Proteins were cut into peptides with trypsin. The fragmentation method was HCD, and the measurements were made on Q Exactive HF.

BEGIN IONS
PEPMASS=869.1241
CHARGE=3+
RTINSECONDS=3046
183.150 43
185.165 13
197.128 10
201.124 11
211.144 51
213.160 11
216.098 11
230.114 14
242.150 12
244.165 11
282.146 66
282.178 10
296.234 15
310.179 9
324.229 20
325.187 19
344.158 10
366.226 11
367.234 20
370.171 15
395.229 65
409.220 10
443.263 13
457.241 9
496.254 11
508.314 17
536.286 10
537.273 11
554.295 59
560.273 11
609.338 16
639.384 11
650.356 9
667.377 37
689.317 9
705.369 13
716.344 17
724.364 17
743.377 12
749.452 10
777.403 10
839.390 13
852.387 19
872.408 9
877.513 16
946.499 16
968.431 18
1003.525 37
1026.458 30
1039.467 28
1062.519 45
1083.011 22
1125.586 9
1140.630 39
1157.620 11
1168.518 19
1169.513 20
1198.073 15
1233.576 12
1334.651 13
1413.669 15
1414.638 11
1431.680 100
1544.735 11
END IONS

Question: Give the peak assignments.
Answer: 310.179 [y2], 560.273 [y4], 689.317 [y5], 852.387 [y6], 1062.519 [y8], 1233.576 [y10], 1431.680 [y12], 716.344 [y12(2+)], 282.146 [b3], 395.229 [b4], 508.314 [b5], 1413.669 [y12-H2O], 1414.638 [y12-NH3], 367.234 [a4], 324.229 [int PLI], 325.187 [int NPL], 344.158 [int SQQ], 370.171 [int PTGN], 457.241 [int LSQQ], 554.295 [int PLSQQ], 667.377 [int PLSQQI]

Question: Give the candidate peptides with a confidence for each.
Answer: [Acetyl]-AAPLIPLSQQIPTGNPLYESYYK
Match confidence: 99%

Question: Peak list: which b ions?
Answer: b3, b4 and b5.